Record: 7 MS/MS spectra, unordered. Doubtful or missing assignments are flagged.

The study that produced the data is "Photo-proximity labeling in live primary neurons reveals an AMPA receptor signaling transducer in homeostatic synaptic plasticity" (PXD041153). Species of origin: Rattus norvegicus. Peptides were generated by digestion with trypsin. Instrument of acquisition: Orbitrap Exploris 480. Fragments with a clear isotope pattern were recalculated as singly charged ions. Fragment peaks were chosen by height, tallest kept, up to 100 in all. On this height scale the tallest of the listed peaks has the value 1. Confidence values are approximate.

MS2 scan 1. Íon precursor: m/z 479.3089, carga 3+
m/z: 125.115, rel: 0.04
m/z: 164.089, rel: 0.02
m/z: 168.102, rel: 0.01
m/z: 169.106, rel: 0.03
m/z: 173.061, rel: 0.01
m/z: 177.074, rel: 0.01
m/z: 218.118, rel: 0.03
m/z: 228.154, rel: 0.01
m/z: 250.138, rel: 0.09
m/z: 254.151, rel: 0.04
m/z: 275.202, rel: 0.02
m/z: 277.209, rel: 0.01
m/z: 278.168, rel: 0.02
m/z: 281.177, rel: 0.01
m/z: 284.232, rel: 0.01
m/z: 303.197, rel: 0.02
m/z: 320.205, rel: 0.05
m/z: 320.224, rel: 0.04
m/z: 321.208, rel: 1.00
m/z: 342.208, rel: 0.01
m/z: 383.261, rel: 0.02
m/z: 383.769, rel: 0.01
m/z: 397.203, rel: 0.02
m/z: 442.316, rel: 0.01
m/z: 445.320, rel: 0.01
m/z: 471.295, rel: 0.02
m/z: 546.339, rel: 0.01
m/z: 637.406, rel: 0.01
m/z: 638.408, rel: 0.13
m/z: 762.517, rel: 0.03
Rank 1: unassigned

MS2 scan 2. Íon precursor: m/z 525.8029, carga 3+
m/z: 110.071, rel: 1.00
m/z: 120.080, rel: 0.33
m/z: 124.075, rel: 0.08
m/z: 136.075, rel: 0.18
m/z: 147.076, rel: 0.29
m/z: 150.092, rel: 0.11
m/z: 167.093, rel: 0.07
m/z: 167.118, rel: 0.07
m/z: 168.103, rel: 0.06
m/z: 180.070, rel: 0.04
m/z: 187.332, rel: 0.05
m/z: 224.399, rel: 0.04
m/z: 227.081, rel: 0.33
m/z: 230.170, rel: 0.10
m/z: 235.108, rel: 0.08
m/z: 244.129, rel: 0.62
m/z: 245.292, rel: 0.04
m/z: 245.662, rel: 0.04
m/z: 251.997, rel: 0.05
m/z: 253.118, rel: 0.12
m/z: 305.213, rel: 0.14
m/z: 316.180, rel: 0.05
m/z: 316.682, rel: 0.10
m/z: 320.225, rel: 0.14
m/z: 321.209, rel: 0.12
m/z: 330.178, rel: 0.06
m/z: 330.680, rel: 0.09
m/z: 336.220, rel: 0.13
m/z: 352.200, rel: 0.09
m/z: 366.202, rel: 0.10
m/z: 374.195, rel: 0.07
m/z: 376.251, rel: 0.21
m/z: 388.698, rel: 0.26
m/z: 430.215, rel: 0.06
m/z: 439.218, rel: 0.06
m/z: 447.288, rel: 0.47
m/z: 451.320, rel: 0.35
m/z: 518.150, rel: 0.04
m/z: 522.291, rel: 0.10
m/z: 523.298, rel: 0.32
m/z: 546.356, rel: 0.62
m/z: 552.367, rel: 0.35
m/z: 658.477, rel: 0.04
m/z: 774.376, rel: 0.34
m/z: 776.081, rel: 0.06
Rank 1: unidentified

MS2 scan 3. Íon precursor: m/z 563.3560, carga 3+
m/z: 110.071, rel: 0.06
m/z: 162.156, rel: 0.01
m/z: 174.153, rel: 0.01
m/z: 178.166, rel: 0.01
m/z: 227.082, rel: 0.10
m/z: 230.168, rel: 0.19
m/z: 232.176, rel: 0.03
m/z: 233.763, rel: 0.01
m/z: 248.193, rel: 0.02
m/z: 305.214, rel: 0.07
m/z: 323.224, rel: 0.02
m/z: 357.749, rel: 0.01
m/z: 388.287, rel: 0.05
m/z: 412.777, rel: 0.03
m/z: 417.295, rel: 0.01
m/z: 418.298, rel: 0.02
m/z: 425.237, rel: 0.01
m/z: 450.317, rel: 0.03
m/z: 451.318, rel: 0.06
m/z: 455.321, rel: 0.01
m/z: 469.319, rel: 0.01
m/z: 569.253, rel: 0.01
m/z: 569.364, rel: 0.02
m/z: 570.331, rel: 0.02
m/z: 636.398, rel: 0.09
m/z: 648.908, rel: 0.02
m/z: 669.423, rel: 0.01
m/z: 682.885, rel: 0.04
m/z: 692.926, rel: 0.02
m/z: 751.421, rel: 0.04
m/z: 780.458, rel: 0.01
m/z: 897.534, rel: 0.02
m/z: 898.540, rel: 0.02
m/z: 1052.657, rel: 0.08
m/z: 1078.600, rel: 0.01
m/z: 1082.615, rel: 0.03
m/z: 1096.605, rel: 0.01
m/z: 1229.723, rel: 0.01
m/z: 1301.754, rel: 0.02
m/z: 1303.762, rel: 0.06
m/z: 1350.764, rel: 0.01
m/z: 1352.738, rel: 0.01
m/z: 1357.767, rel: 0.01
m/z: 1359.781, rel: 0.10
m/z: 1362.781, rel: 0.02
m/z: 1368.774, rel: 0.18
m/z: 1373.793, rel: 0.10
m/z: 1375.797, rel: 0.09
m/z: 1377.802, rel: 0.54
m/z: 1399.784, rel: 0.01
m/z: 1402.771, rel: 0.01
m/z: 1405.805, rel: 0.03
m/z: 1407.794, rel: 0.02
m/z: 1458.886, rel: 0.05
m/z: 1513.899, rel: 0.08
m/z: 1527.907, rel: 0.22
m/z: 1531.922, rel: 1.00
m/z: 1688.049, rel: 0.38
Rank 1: [TMTpro]-SK[TMTpro]IDNAK[TMTpro]
Posterior probability: 0.75
Alternatives: something unlisted (prob. 0.25)
Explained peaks:
- 1688.049: parent
- 636.398: y3
- 1052.657: b4
- 305.214: tag ion
- 451.318: y1
- 751.421: y4
- 412.777: b2++
- 648.908: y6++
- 469.319: b3++

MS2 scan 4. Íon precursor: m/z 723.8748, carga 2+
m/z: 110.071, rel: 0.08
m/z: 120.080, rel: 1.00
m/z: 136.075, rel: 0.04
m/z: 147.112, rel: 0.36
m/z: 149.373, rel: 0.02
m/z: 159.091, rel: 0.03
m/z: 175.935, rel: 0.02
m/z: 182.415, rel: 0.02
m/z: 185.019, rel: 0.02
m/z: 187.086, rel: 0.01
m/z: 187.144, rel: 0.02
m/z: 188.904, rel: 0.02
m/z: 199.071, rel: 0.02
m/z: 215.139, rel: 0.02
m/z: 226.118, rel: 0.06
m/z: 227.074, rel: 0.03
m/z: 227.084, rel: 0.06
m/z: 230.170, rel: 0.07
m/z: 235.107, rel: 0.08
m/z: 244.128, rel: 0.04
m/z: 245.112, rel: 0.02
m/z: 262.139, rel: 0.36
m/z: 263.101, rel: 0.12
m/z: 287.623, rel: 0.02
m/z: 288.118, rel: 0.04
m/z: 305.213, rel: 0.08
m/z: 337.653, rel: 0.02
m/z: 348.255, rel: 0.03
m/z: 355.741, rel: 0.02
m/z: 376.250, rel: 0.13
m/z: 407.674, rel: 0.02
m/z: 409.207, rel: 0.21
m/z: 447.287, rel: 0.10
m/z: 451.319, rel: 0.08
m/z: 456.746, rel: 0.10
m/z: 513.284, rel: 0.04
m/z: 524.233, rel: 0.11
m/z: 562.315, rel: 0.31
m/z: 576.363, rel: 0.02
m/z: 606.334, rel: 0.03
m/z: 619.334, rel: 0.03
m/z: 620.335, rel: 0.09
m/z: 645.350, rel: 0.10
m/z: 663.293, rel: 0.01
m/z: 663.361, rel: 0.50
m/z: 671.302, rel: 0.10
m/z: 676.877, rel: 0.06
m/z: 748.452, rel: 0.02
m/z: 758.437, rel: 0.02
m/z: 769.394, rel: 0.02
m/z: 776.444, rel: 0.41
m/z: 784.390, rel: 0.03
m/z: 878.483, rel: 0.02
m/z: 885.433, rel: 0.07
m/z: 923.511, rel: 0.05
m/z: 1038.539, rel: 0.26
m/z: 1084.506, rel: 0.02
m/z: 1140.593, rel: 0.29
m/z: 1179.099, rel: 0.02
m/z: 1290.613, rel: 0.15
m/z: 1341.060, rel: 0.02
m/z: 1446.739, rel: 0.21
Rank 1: none found

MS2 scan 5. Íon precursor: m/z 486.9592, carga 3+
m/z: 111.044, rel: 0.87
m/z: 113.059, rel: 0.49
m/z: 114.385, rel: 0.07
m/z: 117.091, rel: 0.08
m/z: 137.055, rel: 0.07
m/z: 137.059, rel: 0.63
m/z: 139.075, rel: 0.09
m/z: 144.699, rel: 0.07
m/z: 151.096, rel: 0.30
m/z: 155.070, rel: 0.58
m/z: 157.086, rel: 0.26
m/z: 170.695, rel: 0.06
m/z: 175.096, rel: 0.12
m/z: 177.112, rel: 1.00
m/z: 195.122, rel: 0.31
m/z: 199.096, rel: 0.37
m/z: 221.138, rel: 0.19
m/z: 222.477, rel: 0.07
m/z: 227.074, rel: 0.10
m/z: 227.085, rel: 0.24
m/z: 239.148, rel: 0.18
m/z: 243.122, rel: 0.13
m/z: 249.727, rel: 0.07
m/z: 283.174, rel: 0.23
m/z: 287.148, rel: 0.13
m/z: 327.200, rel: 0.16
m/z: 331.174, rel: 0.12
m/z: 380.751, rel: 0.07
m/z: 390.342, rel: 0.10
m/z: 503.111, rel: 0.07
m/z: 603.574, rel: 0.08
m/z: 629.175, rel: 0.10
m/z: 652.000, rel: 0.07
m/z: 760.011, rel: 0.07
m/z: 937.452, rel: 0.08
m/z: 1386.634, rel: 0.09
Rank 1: unknown

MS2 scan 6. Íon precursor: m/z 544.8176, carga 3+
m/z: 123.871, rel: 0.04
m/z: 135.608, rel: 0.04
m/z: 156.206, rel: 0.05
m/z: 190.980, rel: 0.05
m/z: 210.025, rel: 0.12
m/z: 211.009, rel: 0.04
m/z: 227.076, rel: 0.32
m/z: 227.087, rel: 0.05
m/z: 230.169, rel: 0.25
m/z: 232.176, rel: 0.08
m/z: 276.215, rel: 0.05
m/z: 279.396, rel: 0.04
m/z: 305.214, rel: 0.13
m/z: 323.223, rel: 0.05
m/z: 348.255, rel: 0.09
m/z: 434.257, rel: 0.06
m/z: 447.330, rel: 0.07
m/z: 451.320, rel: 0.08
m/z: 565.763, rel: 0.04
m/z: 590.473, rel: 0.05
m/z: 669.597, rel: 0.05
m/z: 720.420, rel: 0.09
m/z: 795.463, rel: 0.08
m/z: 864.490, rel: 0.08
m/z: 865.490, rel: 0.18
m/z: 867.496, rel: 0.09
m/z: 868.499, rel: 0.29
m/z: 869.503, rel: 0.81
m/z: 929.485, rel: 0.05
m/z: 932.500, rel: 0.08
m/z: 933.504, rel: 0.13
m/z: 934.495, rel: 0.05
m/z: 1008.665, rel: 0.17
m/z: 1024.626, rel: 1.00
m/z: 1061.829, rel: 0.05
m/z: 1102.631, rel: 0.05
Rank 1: unassigned

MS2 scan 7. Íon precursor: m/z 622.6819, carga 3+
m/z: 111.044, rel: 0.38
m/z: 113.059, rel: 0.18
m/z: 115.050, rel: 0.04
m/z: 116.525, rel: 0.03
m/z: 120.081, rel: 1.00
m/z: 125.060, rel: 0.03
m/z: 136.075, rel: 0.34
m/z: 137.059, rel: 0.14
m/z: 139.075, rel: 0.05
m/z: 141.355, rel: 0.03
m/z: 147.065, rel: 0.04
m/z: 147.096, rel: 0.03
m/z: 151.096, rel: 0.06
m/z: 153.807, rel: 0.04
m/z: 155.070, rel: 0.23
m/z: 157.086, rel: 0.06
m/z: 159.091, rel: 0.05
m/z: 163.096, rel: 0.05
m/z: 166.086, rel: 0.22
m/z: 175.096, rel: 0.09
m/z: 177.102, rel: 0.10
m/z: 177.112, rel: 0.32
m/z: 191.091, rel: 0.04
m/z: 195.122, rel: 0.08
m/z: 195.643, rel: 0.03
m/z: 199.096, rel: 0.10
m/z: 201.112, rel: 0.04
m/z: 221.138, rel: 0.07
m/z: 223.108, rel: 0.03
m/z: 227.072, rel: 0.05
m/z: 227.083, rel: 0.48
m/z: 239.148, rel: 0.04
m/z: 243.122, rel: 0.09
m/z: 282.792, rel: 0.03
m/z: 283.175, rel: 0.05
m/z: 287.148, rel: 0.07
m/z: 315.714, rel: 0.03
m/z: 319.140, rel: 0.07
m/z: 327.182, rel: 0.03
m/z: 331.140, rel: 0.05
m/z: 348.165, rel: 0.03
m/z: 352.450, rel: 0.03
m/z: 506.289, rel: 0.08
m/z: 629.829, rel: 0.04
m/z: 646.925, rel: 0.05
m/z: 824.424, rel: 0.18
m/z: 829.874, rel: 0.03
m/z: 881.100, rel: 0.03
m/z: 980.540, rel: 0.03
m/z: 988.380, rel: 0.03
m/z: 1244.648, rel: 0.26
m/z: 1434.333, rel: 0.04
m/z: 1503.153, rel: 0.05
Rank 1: no confident match